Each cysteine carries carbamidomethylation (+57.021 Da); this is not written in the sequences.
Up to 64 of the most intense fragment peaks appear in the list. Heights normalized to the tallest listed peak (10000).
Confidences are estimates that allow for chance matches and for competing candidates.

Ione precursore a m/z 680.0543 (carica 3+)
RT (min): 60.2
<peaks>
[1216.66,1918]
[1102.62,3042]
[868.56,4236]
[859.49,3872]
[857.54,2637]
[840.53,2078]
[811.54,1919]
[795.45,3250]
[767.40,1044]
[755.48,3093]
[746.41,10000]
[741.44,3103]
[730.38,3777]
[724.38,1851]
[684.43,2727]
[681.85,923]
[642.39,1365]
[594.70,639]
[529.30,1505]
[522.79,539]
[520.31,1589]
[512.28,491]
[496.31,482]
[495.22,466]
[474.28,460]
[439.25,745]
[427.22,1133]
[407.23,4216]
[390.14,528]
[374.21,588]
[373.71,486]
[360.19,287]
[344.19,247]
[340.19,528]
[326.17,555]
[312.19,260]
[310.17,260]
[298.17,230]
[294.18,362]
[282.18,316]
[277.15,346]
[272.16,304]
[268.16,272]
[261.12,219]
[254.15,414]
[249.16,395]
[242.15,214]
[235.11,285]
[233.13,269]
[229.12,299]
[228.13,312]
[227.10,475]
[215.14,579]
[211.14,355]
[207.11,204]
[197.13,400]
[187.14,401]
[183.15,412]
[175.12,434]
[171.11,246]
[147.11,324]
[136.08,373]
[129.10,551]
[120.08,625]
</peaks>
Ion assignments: 147.11 y1 +K | 310.17 y2 +Y | 407.23 y3 +P | 520.31 y4 +L | 746.41 y6 +PE | 373.71 y6^2 | 859.49 y7 +I | 215.14 b2 +IT | 129.10 y1-H2O | 197.13 b2-H2O | 298.17 b3-H2O | 724.38 b7-H2O | 187.14 a2 | 228.13 int. AGV | 242.15 int. LAG | 282.18 int. PLA | 294.18 int. TPL-H2O | 312.19 int. TPL | 326.17 int. DPL | 340.19 int. IPE | 427.22 int. PLTD | 439.25 int. VIPE | 136.08 imm Y
Matches:
#1 ITTPLTDPLAGVIPELPYK (prob. 90%)
PTMs: none
Elemental formula: C96H156N20O28
Theoretical neutral mass: 2037.1398 Da
Bond coverage: 7 of 18
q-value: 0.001
From protein: Mitochondrial-processing peptidase subunit alpha (PPAR00522_LOCUS2556, A0A7S0UQ24)

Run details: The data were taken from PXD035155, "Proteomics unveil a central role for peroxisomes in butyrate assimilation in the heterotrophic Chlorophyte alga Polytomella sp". Sample: Polytomella sp. SAG 198.80. Sample conditions: strain: SAG 198.80; material: cells; medium: HBP medium with butyrate (1 gC/L); time: exponential growth phase. Protease for the digest: trypsin. What were the spectra measured on? Q Exactive HF.